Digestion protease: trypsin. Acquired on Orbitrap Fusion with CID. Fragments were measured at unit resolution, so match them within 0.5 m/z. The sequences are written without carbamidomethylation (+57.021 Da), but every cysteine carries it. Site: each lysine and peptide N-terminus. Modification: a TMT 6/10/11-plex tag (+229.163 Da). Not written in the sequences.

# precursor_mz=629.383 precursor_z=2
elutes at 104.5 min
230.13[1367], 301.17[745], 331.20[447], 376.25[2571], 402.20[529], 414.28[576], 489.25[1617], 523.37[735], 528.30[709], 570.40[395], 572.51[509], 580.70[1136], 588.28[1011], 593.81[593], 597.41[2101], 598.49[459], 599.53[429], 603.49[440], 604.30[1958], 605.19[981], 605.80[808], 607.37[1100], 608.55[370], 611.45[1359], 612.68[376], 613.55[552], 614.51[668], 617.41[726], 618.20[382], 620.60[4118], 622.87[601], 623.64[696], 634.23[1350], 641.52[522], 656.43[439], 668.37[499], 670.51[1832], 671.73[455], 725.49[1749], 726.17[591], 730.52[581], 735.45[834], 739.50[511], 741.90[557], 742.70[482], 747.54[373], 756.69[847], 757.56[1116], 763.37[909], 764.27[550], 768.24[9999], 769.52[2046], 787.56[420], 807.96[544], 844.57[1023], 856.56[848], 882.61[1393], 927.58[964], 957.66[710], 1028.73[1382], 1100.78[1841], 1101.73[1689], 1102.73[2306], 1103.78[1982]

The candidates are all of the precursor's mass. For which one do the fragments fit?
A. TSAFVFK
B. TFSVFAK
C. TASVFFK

C - TASVFFK. How many b and y ions match? 9 for A, 4 for B and 12 for C.

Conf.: 99%
Fragment matches: 620.60 precursor-H2O++; 376.25 y1; 769.52 y4; 670.51 y3; 489.25 b3; 882.61 b6; 588.28 b4; 927.58 y6; 856.56 y5; 735.45 b5; 523.37 y2; 402.20 b2; 331.20 b1; 570.40 b4-H2O